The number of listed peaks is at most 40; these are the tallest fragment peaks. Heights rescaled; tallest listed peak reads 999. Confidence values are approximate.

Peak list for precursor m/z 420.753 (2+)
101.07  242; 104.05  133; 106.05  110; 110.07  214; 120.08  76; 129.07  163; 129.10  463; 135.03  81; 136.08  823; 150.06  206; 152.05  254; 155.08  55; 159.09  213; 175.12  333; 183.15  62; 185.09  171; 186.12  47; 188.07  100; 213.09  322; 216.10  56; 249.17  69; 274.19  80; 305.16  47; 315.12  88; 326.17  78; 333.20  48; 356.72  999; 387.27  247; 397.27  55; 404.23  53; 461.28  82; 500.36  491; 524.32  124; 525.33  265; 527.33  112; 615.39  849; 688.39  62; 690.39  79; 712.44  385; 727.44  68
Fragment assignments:
175.12  y1 +R
274.19  y2 +V
387.27  y3 +I
500.36  y4 +I
615.39  y5 +D
712.44  y6 +P
356.72  y6 2+
129.07  b2 +GA
101.07  a2
185.09  internal PD-CO
213.09  internal PD
326.17  internal PDI
Likeliest peptide: GAPDIIVR [confident]
PTMs: none; Calculated monoisotopic mass: 839.4865 Da; Neutral mass: 839.491 Da; Specificity: one end was not made by the enzyme

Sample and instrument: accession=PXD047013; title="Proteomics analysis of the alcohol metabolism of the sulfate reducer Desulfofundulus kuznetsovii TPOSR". Derived from Desulfofundulus sp. TPOSR. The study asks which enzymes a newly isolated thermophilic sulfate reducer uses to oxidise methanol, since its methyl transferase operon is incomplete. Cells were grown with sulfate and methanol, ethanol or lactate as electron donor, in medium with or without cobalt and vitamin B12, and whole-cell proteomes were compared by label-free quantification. Recorded for this sample: strain: TPOSR (DSM 110707); genome: GCF_011393055.1; material: cells; treatment: methanol (20 mM) as electron donor; time: mid-exponential phase. The digestion used trypsin. Precursors were fragmented using HCD; instrument: Orbitrap Exploris 480.